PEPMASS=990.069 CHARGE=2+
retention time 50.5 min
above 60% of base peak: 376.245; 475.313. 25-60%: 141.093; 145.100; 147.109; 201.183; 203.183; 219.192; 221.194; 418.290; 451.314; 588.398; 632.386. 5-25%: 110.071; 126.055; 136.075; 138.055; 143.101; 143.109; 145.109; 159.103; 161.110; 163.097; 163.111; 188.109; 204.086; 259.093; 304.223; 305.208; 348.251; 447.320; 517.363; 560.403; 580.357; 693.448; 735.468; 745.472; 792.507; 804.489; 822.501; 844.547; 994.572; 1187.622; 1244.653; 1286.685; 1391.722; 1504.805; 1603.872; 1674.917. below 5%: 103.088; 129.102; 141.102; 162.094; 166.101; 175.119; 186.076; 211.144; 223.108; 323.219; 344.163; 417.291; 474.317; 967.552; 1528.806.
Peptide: (+304.21)-AVLFSYSDVLEK(+304.21) (99%)
Modified residues: an iTRAQ 8-plex tag on the N-terminus and an iTRAQ 8-plex tag on K12 | Molecular formula: C78[13C]14H147N19[15N]2O26 | Theoretical neutral mass: 1978.1237 Da | Intensity explained: 46% | Backbone bonds with an ion: 10 of 11 | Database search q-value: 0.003 | Specificity: one end was not made by the enzyme | Order taken from the database: S7-D8
Fragment matches: y(1) at 451.314 | y(2) at 580.357 | y(3) at 693.448 | y(4) at 792.507 | y(6) at 994.572 | y(8) at 1244.653 | y(9) at 1391.722 | y(10) at 1504.805 | y(11) at 1603.872 | b(1) at 376.245 | b(2) at 475.313 | b(3) at 588.398 | b(4) at 735.468 | b(5) at 822.501 | b(8) at 1187.622 | b(9) at 1286.685 | b(11) at 1528.806 | b(5)-H2O at 804.489 | b(6)-H2O at 967.552 | a(1) at 348.251 | a(2) at 447.320 | a(3) at 560.403 | imm(Y) at 136.075 | whole tag at 305.208

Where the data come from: Sample: Trichinella pseudospiralis. The sample: material: excretory-secretory products of muscle larvae; time: muscle larva stage; isolates mixed: USA, Australia, Russia (2 channels each). Proteins were subjected to digestion with trypsin. For these measurements the instrument was Q Exactive.